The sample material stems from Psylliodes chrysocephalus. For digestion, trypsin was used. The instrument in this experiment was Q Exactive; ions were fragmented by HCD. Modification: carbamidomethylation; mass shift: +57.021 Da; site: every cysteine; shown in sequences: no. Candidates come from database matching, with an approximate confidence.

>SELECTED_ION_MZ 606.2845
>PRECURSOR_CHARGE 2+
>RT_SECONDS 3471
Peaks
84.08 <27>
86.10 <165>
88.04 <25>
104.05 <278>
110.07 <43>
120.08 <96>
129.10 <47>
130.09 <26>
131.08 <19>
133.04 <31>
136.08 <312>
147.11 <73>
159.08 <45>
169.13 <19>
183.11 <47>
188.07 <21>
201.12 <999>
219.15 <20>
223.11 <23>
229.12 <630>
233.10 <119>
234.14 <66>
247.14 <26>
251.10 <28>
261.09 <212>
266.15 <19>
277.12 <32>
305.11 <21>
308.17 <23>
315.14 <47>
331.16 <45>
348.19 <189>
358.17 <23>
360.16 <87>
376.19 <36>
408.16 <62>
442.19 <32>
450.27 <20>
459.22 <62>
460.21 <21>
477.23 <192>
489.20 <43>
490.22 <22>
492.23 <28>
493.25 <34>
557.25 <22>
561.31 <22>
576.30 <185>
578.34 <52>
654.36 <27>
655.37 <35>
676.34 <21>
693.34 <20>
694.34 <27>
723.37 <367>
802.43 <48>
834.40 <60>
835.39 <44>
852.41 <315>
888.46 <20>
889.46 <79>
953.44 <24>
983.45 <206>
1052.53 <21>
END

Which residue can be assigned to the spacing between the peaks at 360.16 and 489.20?
Gap 129.04: glutamate (E), residue mass 129.04.

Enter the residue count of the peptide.
Its length is 10 residues.

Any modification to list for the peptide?
None to report.

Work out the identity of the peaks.
147.11 [y1], 234.14 [y2], 348.19 [y3], 477.23 [y4], 576.30 [y5], 723.37 [y6], 852.41 [y7], 983.45 [y8], 492.23 [y8^2], 229.12 [b2], 360.16 [b3], 489.20 [b4], 129.10 [y1-18], 130.09 [y1-17], 331.16 [y3-17], 459.22 [y4-18], 834.40 [y7-18], 88.04 [a1], 201.12 [a2], 219.15 [FV-28 internal], 233.10 [ME-28 internal], 247.14 [FV internal], 261.09 [ME internal], 277.12 [EF internal], 376.19 [EFV internal], 408.16 [MEF internal], 84.08 [immonium K-17], 86.10 [immonium L/I], 104.05 [immonium M], 120.08 [immonium F]

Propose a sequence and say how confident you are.
DLMEFVENSK, very strong, 99%